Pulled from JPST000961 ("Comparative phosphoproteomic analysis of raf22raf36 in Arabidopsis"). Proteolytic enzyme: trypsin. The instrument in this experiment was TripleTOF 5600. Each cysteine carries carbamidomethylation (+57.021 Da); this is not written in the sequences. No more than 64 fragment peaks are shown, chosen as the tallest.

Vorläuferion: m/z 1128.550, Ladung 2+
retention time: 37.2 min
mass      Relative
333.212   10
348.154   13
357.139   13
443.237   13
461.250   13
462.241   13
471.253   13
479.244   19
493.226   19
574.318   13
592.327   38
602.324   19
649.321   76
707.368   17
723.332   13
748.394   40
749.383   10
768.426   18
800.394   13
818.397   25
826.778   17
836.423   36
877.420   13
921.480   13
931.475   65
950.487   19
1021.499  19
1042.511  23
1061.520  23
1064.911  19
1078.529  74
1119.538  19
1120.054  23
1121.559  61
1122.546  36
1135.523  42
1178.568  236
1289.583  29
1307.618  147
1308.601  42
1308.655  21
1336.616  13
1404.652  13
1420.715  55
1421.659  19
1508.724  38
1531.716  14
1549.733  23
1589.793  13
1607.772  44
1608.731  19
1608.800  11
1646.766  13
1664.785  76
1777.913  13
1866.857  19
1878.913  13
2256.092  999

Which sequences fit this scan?
#1 LTYTLDEIEGPFEVGSDGSVK | 99%

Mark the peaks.
- parent, 2256.092
- y(12), 1178.568
- y(13), 1307.618
- y(7), 649.321
- b(15), 1664.785
- b(9), 1078.529
- b(8)-H2O, 931.475
- y(11), 1121.559
- y(14), 1420.715
- b(14), 1607.772
- y(8), 748.394
- b(5), 592.327
- b(13), 1508.724
- y(13)-H2O, 1289.583
- b(7)-H2O, 818.397
- parent-NH3^2+, 1120.054
- y(15), 1549.733
- y(19)^2+, 1021.499
- b(4), 479.244
- int YTLD, 493.226
- parent-H2O^2+, 1119.538
- b(17), 1866.857
- b(6), 707.368
- y(15)-H2O, 1531.716
- y(9), 877.420
- b(5)-H2O, 574.318
- b(14)-H2O, 1589.793
- b(15)-H2O, 1646.766
- y(18), 1878.913
- y(3), 333.212

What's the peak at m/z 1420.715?
The identity of the m/z 1420.715 peak is y(14): the last 14 residues (IEGPFEVGSDGSVK), charge 1+.

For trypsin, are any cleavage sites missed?
Count: 0.

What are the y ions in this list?
y3, y7, y8, y9, y11, y12, y13, y14, y15, y18 and y19.